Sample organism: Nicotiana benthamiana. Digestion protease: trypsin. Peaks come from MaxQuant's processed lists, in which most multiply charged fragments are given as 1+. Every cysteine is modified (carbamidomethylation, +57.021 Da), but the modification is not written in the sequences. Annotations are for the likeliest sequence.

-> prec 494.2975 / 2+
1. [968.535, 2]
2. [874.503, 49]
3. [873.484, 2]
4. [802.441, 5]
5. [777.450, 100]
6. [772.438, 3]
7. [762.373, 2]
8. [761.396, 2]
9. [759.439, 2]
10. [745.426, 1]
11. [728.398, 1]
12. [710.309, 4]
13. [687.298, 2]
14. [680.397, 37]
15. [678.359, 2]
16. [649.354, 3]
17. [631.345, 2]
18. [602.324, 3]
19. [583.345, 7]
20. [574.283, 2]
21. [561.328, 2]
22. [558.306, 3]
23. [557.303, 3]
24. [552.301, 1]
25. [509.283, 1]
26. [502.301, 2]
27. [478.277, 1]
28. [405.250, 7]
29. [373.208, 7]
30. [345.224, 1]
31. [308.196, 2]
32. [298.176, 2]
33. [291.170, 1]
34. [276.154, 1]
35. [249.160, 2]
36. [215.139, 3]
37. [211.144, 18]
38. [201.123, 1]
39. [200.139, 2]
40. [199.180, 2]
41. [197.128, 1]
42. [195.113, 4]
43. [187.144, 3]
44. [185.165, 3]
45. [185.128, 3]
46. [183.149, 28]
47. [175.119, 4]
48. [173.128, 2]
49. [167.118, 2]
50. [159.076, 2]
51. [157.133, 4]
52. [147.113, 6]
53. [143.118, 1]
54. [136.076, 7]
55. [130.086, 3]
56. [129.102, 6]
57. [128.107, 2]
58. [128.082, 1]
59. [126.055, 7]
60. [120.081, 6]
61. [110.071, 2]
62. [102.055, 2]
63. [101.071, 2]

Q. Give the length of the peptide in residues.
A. Length: 9 residues.

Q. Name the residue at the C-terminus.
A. K = lysine.

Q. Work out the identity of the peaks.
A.
- 147.113: y1 +K
- 276.154: y2 +E
- 373.208: y3 +P
- 583.345: y5 +PL
- 680.397: y6 +P
- 777.450: y7 +P
- 874.503: y8 +P
- 211.144: b2 +LP
- 308.196: b3 +P
- 405.250: b4 +P
- 502.301: b5 +P
- 129.102: y1-H2O
- 130.086: y1-NH3
- 759.439: y7-H2O
- 183.149: a2
- 167.118: int. PP-CO
- 195.113: int. PP
- 631.345: int. PPPLPE
- 102.055: immonium E

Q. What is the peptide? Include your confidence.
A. LPPPPLPEK
Confidence: high, 99%

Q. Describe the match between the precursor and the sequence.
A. Calculated m/z: 494.2973; error: +0.4 ppm.

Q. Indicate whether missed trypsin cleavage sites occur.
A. There are none.

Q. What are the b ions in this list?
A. b2, b3, b4 and b5.

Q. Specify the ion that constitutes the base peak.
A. The peak at m/z 777.450 is y7: the last 7 residues (PPPLPEK), charge 1+.